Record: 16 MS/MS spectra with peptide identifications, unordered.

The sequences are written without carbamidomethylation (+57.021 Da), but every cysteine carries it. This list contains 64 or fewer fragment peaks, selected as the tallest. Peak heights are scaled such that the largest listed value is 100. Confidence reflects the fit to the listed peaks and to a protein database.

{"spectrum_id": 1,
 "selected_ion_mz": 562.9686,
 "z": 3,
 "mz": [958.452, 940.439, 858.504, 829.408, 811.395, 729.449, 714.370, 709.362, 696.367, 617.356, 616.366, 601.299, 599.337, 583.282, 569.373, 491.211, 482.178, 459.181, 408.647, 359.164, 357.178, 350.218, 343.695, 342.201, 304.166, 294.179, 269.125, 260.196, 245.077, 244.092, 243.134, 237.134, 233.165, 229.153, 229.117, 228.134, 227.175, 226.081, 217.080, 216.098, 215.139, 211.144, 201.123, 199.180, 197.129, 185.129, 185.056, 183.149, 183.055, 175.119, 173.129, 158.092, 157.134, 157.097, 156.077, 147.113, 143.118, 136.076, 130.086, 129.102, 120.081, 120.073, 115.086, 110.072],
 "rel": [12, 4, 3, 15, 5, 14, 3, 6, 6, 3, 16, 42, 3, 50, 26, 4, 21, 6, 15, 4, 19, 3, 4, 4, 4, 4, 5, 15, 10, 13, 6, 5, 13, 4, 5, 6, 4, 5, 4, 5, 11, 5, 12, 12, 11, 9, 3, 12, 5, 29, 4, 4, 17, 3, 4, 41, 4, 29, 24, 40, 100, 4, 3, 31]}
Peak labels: 129.10: y1-H2O+; 130.09: y1-NH3+; 147.11: y1+; 215.14: a2+; 243.13: b2+; 260.20: y2+; 357.18: int. ELN; 583.28: b5-H2O+; 599.34: y5-NH3+; 601.30: b5+; 616.37: y5+; 696.37: b6-H2O+; 714.37: b6+; 729.45: y6+; 811.40: b7-H2O+; 829.41: b7+; 858.50: y7+; 940.44: b8-H2O+; 958.45: b8+
Shortlist:
* ELRSDIDELNELLK 0.99

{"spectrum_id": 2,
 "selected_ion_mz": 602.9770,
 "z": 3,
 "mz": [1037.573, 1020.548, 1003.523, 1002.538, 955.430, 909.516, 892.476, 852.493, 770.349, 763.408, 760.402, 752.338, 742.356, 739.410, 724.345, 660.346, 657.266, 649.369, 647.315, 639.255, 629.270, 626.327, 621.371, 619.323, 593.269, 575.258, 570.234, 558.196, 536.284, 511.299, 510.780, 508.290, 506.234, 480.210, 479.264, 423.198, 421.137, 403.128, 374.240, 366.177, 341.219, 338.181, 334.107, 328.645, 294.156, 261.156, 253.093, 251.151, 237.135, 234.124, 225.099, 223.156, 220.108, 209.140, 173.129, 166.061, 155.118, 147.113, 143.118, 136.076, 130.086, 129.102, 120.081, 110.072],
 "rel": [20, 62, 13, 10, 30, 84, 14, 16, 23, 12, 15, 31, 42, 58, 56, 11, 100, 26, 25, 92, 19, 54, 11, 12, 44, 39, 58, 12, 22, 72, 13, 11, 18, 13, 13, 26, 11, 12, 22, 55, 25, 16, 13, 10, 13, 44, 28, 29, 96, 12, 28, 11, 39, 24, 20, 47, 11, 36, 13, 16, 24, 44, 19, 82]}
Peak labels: 110.07: imm H; 129.10: y1-H2O+; 130.09: y1-NH3+; 147.11: y1+; 209.14: a2+; 223.16: int. HL-CO; 225.10: int. DH-CO; 237.14: b2+; 251.15: int. HL; 253.09: int. DH; 261.16: y2+; 294.16: b3+; 334.11: int. GEM[+15.9949]; 366.18: int. IDH; 374.24: y3+; 421.14: int. GEM[+15.9949]S; 423.20: b4+; 479.26: int. LIDH; 506.23: b5-CH4SO+; 510.78: y9-NH3++; 511.30: y4+; 570.23: b5+; 593.27: b6-CH4SO+; 626.33: y5+; 629.27: a6+; 639.26: b6-H2O+; 657.27: b6+; 739.41: y6+; 742.36: a7+; 752.34: b7-H2O+; 770.35: b7+; 852.49: y7+; 909.52: y8+; 955.43: b9+; 1020.55: y9-NH3+; 1037.57: y9+
Shortlist:
* VHGEM[+15.9949]SIQGLIDHLNK 0.99

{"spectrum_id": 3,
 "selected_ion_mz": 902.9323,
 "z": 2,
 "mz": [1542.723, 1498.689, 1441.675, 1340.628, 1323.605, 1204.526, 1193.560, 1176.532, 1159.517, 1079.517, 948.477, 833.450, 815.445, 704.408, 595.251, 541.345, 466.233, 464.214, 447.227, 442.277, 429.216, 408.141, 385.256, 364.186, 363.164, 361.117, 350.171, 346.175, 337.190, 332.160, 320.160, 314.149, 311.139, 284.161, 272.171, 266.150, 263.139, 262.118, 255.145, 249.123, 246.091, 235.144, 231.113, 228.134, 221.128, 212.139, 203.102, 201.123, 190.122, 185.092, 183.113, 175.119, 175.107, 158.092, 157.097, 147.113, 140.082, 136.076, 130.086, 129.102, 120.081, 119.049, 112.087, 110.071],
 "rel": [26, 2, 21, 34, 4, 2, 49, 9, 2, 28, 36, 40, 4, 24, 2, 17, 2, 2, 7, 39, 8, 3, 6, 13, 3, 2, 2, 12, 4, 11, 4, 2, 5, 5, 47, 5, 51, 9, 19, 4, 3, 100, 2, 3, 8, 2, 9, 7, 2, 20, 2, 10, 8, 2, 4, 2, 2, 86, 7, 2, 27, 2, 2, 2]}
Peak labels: 112.09: imm R-NH3; 120.08: imm F; 129.10: int. VG-CO; 136.08: imm Y; 157.10: int. VG; 158.09: y1-NH3+; 175.11: int. TT-CO; 175.12: y1+; 183.11: int. VT-H2O; 185.09: int. TT-H2O; 201.12: int. VT; 203.10: int. TT; 221.13: int. TF-CO; 231.11: int. TF-H2O; 235.14: a2+; 246.09: int. NM; 249.12: int. TF; 255.15: y2-NH3+; 262.12: int. FN; 263.14: b2+; 272.17: y2+; 320.16: int. YVG; 332.16: int. TTF-H2O; 346.18: b3-H2O+; 350.17: int. TTF; 361.12: int. NMD; 363.16: int. TFN; 364.19: b3+; 385.26: y3+; 408.14: int. DEY; 442.28: y4+; 447.23: b4-H2O+; 464.21: int. TTFN; 466.23: y8-NH3++; 541.35: y5+; 704.41: y6+; 815.45: y7-H2O+; 833.45: y7+; 948.48: y8+; 1079.52: y9+; 1176.53: y10-NH3+; 1193.56: y10+; 1323.61: y11-NH3+; 1340.63: y11+; 1441.68: y12+; 1542.72: y13+
Shortlist:
* YVTTFNMDEYVGLPR 0.99

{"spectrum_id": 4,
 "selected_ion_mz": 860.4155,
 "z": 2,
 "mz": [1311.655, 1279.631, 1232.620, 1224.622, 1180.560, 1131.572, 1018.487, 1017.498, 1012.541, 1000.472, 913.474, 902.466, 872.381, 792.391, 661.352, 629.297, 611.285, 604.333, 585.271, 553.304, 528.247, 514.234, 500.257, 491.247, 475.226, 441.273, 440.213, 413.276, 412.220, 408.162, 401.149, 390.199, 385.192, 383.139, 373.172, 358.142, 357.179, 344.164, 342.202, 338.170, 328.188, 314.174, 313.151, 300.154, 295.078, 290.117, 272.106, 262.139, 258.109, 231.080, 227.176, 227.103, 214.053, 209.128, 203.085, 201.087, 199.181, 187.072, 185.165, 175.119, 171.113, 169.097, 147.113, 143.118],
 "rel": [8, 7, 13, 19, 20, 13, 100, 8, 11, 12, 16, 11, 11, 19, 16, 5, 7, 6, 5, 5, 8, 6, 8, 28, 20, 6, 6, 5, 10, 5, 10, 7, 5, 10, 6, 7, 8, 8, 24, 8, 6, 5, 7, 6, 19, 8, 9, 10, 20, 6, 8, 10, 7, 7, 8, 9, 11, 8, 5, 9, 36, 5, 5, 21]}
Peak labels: 143.12: a2+; 147.11: y1+; 171.11: b2+; 187.07: int. EG; 201.09: int. AE; 227.10: int. PE; 258.11: int. AEG; 262.14: y2+; 272.11: int. GMT-H2O; 290.12: int. GMT; 300.15: b3+; 357.18: b4+; 358.14: int. PEM; 373.17: y3-NH3+; 390.20: y3+; 491.25: y4+; 528.25: int. PEMGL; 604.33: y5+; 629.30: int. PEMGLT; 661.35: y6+; 792.39: y7+; 1000.47: y9-H2O+; 1018.49: y9+; 1131.57: y10+; 1232.62: y11+
Shortlist:
* VAEGMTLPEMGLTQDK 0.99

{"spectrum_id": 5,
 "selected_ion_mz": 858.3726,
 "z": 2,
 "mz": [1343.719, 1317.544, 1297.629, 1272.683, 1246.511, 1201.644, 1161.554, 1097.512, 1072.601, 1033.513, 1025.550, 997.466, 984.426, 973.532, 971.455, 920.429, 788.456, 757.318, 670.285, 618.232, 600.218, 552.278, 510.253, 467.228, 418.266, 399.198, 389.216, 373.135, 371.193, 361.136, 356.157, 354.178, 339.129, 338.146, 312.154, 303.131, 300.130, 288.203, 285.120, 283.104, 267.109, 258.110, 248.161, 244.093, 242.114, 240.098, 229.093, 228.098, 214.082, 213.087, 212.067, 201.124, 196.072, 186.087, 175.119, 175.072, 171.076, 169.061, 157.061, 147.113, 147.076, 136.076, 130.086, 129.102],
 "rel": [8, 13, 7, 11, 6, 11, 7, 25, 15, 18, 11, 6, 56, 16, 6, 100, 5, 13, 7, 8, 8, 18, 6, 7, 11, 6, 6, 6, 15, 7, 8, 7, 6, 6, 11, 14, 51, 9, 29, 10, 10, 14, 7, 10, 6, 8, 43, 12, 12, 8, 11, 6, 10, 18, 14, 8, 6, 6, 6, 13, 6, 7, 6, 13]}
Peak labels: 129.10: y1-H2O+; 130.09: y1-NH3+; 147.11: y1+; 212.07: b2-NH3+; 229.09: b2+; 248.16: y2+; 283.10: b3-NH3+; 300.13: b3+; 399.20: b4+; 510.25: y4+; 670.29: y5+; 757.32: y6+; 971.46: y8+; 1246.51: y10+; 1317.54: y11+
Shortlist:
* NNAVACDTLSCFDTK 0.99

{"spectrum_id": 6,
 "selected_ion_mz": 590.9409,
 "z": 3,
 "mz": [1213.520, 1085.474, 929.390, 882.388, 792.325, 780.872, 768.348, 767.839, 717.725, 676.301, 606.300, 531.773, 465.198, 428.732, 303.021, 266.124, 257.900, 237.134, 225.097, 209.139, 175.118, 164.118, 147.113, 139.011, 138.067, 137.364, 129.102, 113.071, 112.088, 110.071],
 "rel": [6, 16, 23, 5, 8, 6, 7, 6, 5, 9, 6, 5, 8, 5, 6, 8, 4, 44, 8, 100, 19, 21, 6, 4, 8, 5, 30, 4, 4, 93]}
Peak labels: 110.07: imm H; 112.09: imm R-NH3; 175.12: y1+; 209.14: a2+; 225.10: int. SH; 237.13: b2+; 266.12: int. HQ; 465.20: y8++; 606.30: int. PSHQGV; 767.84: y14++; 792.33: y7+; 929.39: y8+; 1085.47: y10+; 1213.52: y11+
Shortlist:
* HVPSHQGVHGNEMADR 0.90

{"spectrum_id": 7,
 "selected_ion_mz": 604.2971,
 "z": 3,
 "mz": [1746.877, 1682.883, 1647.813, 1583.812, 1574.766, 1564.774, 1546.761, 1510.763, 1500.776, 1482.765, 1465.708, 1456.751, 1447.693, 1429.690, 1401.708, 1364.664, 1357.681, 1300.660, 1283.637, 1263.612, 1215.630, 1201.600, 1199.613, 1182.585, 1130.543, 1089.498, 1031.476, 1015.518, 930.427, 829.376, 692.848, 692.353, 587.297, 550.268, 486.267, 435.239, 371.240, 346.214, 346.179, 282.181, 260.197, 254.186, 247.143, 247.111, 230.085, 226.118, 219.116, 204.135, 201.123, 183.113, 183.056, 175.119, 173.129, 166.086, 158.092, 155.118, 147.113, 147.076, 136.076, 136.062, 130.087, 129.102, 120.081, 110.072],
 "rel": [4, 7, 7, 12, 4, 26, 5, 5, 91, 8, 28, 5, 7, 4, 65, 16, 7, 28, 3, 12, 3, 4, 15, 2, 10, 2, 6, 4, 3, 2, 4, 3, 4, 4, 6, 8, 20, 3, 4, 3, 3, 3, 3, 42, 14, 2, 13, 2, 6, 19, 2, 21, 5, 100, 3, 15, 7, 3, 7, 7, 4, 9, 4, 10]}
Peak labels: 158.09: y1-NH3+; 175.12: y1+; 183.11: b2-CH4SO+; 219.12: a2+; 247.11: b2+; 282.18: b3-CH4SO+; 346.18: b3+; 371.24: y3-CH4SO+; 435.24: y3+; 486.27: y4-CH4SO+; 550.27: y4+; 1199.61: y11-CH4SO+; 1263.61: y11+; 1300.66: y12-CH4SO+; 1364.66: y12+; 1401.71: y13-CH4SO+; 1447.69: y13-H2O+; 1465.71: y13+; 1500.78: y14-CH4SO+; 1546.76: y14-H2O+; 1564.77: y14+; 1647.81: y15-CH4SO+
Shortlist:
* VM[+15.9949]VTTGGTNLRDDIM[+15.9949]R 0.90

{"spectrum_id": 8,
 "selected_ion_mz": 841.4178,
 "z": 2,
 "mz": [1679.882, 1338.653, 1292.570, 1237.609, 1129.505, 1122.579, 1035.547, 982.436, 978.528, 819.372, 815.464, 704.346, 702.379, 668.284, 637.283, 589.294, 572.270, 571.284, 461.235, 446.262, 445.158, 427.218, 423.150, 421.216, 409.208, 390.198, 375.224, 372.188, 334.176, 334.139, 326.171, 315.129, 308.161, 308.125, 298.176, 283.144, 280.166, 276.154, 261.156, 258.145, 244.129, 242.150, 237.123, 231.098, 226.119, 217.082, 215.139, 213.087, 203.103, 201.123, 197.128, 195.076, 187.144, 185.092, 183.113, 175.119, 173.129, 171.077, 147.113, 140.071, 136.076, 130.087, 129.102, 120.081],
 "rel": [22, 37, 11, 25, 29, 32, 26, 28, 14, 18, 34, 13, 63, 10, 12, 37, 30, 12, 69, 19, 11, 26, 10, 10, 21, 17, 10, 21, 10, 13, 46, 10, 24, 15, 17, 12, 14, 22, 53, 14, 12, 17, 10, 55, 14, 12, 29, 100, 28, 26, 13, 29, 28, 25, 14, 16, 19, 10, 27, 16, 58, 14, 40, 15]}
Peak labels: 129.10: y1-H2O+; 130.09: y1-NH3+; 136.08: imm Y; 147.11: y1+; 187.14: int. TI-CO; 197.13: int. TI-H2O; 203.10: a2+; 213.09: b2-H2O+; 215.14: int. TI; 217.08: int. TD; 231.10: b2+; 242.15: int. LQ; 244.13: y2-NH3+; 261.16: y2+; 308.13: int. SGY; 315.13: int. AEN; 326.17: b3-H2O+; 334.18: int. GYI; 372.19: y3-H2O+; 390.20: y3+; 423.15: int. DSGY; 427.22: b4-H2O+; 461.24: y4+; 571.28: y5-H2O+; 572.27: y5-NH3+; 589.29: y5+; 702.38: y6+; 815.46: y7+; 978.53: y8+; 1035.55: y9+; 1122.58: y10+; 1237.61: y11+; 1338.65: y12+
Shortlist:
* ETITDSGYILQAENK 0.99

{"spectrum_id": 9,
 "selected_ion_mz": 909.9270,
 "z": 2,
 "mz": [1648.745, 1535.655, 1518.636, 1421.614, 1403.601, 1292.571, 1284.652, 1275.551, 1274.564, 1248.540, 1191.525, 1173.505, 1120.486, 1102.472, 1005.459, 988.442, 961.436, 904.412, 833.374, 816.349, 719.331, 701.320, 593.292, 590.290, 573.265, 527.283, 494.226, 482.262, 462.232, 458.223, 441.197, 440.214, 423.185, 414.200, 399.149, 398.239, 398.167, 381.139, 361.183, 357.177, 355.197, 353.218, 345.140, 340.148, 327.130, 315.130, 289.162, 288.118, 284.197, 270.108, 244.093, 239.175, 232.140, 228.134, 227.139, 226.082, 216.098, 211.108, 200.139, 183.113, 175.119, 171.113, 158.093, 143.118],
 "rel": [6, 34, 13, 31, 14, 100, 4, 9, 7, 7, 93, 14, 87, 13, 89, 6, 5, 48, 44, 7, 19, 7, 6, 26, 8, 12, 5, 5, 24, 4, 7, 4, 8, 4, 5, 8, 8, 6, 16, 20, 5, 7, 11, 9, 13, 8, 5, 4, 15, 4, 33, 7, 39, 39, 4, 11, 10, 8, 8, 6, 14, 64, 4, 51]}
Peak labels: 143.12: a2+; 158.09: y1-NH3+; 171.11: b2+; 175.12: y1+; 200.14: int. LN-CO; 216.10: int. NE-CO; 226.08: int. NE-H2O; 228.13: int. LN; 232.14: y2+; 244.09: int. NE; 270.11: int. TAD-H2O; 284.20: b3+; 288.12: int. TAD; 315.13: int. ANE; 327.13: int. NET-H2O; 345.14: int. NET; 357.18: int. LNE; 361.18: y3+; 398.24: b4+; 458.22: int. LNET; 462.23: y4+; 494.23: y9-H2O++; 527.28: b5+; 573.27: y5-NH3+; 590.29: y5+; 701.32: y6-H2O+; 719.33: y6+; 816.35: y7-NH3+; 833.37: y7+; 904.41: y8+; 988.44: y9-NH3+; 1005.46: y9+; 1102.47: y10-H2O+; 1120.49: y10+; 1173.51: y11-H2O+; 1191.53: y11+; 1274.56: y12-H2O+; 1275.55: y12-NH3+; 1292.57: y12+; 1403.60: y13-H2O+; 1421.61: y13+; 1518.64: y14-NH3+; 1535.66: y14+; 1648.75: y15+
Shortlist:
* AVLNETADTANEQTEGR 0.99

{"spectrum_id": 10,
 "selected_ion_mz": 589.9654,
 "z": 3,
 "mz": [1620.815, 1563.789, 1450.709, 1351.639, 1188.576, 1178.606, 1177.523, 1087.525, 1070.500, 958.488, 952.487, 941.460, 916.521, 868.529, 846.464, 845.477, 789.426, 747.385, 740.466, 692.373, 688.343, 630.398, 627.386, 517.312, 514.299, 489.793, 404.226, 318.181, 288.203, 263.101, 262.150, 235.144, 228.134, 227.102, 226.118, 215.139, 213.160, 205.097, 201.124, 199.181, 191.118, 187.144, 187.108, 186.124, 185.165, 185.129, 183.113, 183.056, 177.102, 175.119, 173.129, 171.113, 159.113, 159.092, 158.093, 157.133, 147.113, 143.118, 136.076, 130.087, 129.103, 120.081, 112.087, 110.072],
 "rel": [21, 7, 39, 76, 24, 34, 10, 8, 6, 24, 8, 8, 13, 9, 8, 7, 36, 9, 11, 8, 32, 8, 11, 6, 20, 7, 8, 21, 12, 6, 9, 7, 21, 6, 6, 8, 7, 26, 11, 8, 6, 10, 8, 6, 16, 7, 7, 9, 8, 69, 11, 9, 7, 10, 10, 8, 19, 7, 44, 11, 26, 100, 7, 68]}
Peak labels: 112.09: imm R-NH3; 120.08: imm F; 136.08: imm Y; 143.12: int. GL-CO; 158.09: y1-NH3+; 171.11: int. GL; 175.12: y1+; 177.10: a2+; 185.17: int. LV-CO; 205.10: b2+; 213.16: int. LV; 263.10: int. FD; 318.18: b3+; 688.34: y6+; 941.46: y9-NH3+; 958.49: y9+; 1070.50: y10-NH3+; 1087.53: y10+; 1188.58: y11+; 1351.64: y12+; 1450.71: y13+; 1563.79: y14+; 1620.82: y15+
Shortlist:
* FGLVYTEGGRPPGFDR 0.99

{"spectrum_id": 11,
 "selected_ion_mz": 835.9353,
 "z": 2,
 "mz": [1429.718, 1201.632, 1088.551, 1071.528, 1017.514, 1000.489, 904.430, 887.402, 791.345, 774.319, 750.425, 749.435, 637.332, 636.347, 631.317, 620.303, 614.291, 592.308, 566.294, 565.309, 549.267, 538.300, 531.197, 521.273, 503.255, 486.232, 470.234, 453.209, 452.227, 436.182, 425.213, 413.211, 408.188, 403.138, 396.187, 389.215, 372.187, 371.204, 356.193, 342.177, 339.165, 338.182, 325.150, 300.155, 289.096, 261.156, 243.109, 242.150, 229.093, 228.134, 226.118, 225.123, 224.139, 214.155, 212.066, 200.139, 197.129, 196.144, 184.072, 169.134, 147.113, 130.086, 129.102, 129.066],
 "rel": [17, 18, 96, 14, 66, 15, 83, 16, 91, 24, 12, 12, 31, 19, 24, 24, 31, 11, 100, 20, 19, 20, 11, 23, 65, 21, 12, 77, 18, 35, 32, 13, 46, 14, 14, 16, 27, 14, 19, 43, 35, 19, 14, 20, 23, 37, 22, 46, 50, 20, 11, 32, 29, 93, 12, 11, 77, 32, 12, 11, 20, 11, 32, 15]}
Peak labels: 129.10: y1-H2O+; 130.09: y1-NH3+; 147.11: y1+; 200.14: int. LN-CO; 214.16: a2+; 224.14: b2-H2O+; 225.12: b2-NH3+; 228.13: int. LN; 229.09: int. NN; 242.15: b2+; 243.11: int. QN; 261.16: y2+; 289.10: int. CQ; 338.18: b3-H2O+; 339.17: b3-NH3+; 342.18: int. LNN; 356.19: b3+; 371.20: y3-H2O+; 372.19: y3-NH3+; 389.22: y3+; 403.14: int. CQN; 413.21: int. NNLA; 452.23: b4-H2O+; 453.21: b4-NH3+; 470.23: b4+; 486.23: y4-NH3+; 503.26: y4+; 531.20: int. CQNQ; 565.31: b5-H2O+; 566.29: b5-NH3+; 614.29: y5-NH3+; 631.32: y5+; 636.35: b6-H2O+; 637.33: b6-NH3+; 749.44: b7-H2O+; 774.32: y6-NH3+; 791.35: y6+; 887.40: y7-NH3+; 904.43: y7+; 1000.49: y8-NH3+; 1017.51: y8+; 1071.53: y9-NH3+; 1088.55: y9+; 1201.63: y10+; 1429.72: y12+
Shortlist:
* QLNNLALLCQNQNK 0.99

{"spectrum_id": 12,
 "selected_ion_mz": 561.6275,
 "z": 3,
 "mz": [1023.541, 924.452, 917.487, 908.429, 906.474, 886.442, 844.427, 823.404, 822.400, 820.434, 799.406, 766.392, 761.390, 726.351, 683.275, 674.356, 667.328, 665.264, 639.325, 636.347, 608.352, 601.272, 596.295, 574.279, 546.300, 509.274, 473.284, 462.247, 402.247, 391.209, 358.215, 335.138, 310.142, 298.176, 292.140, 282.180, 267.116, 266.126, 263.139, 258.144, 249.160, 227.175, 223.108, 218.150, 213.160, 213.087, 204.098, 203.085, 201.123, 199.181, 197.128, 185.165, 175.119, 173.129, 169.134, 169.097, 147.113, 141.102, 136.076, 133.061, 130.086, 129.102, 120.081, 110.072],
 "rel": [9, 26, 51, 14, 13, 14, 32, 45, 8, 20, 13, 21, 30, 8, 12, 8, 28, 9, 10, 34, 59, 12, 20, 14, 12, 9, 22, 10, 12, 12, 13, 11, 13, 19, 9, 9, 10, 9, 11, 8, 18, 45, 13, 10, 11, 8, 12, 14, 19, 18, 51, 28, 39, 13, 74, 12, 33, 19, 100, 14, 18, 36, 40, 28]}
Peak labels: 110.07: imm H; 129.10: y1-H2O+; 130.09: y1-NH3+; 141.10: a2+; 147.11: y1+; 169.10: b2+; 201.12: y2-NH3+; 218.15: y2+; 292.14: int. PGH; 310.14: int. PPD; 391.21: int. PGHV; 462.25: int. PGHVA; 601.27: int. PPDPGH; 608.35: y6+; 639.33: a7+; 667.33: b7+; 766.39: b8+; 820.43: y8+; 917.49: y9+
Shortlist:
* APPLCGAVPPDPGHVAK 0.99

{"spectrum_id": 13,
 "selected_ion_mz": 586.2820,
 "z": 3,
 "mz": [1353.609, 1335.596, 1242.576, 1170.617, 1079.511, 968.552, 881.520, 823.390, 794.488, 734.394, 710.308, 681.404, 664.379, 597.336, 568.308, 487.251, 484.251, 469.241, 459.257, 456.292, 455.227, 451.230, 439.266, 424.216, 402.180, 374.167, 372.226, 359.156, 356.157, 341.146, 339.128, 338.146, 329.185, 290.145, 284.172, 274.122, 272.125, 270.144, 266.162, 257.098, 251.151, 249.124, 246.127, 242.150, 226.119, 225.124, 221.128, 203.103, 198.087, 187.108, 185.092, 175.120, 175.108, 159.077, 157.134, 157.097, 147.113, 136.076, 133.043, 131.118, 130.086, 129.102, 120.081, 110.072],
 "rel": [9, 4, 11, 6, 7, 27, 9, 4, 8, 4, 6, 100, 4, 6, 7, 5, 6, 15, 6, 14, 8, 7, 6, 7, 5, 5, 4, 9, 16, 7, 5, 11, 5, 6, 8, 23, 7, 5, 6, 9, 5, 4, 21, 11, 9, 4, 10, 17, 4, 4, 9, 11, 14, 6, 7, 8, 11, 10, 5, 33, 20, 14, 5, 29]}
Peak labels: 110.07: imm H; 129.10: y1-H2O+; 130.09: y1-NH3+; 133.04: imm C(cam); 136.08: imm Y; 147.11: y1+; 246.13: a2+; 266.16: y2-H2O+; 274.12: b2+; 284.17: y2+; 338.15: int. AEH; 402.18: int. CLQ; 451.23: int. EHLA; 484.25: y4+; 597.34: y5+; 734.39: y6+; 1079.51: y9+; 1242.58: y10+; 1353.61: y11-NH3+
Shortlist:
* LCLQYSEEHLAEHK 0.99

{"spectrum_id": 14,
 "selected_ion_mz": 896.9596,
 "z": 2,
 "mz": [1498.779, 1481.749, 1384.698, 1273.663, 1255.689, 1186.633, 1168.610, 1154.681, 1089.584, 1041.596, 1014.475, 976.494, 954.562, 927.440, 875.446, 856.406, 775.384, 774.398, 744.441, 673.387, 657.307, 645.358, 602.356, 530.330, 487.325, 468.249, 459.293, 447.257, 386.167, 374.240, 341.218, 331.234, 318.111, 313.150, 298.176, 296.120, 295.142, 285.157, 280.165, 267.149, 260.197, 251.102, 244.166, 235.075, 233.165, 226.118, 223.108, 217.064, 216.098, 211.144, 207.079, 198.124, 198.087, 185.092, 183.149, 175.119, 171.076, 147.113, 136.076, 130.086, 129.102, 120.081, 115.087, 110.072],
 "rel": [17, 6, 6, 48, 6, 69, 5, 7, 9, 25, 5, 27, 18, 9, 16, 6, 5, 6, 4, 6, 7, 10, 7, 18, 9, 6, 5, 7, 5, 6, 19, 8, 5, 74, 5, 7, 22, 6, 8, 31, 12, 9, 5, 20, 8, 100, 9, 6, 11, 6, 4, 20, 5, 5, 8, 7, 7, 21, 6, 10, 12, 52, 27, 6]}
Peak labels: 120.08: imm F; 129.10: y1-H2O+; 130.09: y1-NH3+; 147.11: y1+; 183.15: int. PL-CO; 185.09: int. SP; 198.09: int. QS-H2O; 198.12: int. PQ-CO; 211.14: int. PL; 216.10: int. QS; 226.12: int. PQ; 260.20: y2+; 267.15: a2+; 280.17: int. SPL-H2O; 295.14: b2+; 298.18: int. SPL; 313.15: int. PQS; 331.23: y3+; 386.17: int. DAQA; 459.29: y4+; 530.33: y5+; 645.36: y6+; 657.31: int. PLTTED; 774.40: y7+; 875.45: y8+; 976.49: y9+; 1089.58: y10+; 1168.61: y11-H2O+; 1186.63: y11+; 1273.66: y12+; 1384.70: y13-NH3+; 1481.75: y14-NH3+; 1498.78: y14+
Shortlist:
* FFPQSPLTTEDAQAIK 0.99

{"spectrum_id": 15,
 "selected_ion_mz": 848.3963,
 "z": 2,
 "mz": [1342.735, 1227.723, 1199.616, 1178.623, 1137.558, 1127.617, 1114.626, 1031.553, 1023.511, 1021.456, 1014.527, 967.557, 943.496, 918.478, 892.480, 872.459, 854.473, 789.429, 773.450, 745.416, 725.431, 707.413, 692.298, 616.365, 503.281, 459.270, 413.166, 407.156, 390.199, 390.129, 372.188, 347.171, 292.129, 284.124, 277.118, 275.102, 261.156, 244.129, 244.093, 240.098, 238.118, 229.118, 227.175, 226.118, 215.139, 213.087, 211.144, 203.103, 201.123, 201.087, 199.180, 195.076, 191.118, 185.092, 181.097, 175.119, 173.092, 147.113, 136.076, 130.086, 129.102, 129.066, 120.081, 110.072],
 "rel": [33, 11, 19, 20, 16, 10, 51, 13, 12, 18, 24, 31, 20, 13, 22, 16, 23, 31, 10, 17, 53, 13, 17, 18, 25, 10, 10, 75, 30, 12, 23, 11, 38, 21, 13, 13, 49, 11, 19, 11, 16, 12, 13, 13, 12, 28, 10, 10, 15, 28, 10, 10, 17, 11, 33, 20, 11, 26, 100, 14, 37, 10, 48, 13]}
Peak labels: 120.08: imm F; 129.10: y1-H2O+; 130.09: y1-NH3+; 147.11: y1+; 203.10: a2+; 213.09: b2-H2O+; 244.13: y2-NH3+; 261.16: y2+; 284.12: b3-H2O+; 372.19: y3-H2O+; 390.20: y3+; 413.17: b4-H2O+; 503.28: y4+; 616.37: y5+; 745.42: y6+; 892.48: y7+; 1023.51: y8+; 1137.56: y9+
Shortlist:
* ETAEQNMFELLENK 0.99

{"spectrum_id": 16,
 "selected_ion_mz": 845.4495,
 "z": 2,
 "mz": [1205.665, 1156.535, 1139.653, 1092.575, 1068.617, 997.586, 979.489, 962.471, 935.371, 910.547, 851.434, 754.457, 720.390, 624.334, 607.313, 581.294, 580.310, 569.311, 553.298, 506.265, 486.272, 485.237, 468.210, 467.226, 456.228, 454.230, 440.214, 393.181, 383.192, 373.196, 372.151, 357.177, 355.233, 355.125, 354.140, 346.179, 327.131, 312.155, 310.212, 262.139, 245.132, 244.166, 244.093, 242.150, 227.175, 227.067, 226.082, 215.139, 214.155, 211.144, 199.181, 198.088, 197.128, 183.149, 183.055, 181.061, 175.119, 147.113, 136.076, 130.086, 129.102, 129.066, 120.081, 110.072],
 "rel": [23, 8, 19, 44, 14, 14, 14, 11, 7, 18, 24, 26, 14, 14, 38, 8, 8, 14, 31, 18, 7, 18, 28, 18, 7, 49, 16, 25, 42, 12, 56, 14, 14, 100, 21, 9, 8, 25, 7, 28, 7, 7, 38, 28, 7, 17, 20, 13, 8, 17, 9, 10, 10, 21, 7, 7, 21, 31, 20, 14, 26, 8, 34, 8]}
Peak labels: 129.10: y1-H2O+; 130.09: y1-NH3+; 147.11: y1+; 197.13: int. IT-H2O; 199.18: int. LI-CO; 214.16: int. QL-CO; 215.14: int. IT; 226.08: b2-H2O+; 227.07: b2-NH3+; 227.18: int. LI; 242.15: int. QL; 244.09: b2+; 245.13: int. MI; 262.14: y2+; 346.18: int. MIT; 354.14: b3-H2O+; 355.13: b3-NH3+; 355.23: int. QLI; 357.18: int. DQL; 372.15: b3+; 393.18: y3+; 467.23: b4-H2O+; 468.21: b4-NH3+; 485.24: b4+; 486.27: int. ILQM; 506.27: y4+; 580.31: b5-H2O+; 581.29: b5-NH3+; 607.31: y5+; 720.39: y6+; 851.43: y7+; 962.47: y8-NH3+; 979.49: y8+; 1092.58: y9+; 1205.67: y10+
Shortlist:
* QDQLILQMITLMDK 0.99

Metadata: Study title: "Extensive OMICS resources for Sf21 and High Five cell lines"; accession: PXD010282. The study's record names Spodoptera frugiperda and Trichoplusia ni. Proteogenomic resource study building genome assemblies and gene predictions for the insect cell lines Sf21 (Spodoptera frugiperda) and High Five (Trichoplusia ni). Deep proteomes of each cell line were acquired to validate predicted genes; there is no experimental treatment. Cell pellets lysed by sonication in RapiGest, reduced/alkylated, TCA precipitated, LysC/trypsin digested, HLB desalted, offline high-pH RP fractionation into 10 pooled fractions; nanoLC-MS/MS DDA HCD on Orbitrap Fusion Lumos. The peptides result from digestion with trypsin. Fragment m/z values are singly charged equivalents where a charge could be assigned, and as recorded otherwise.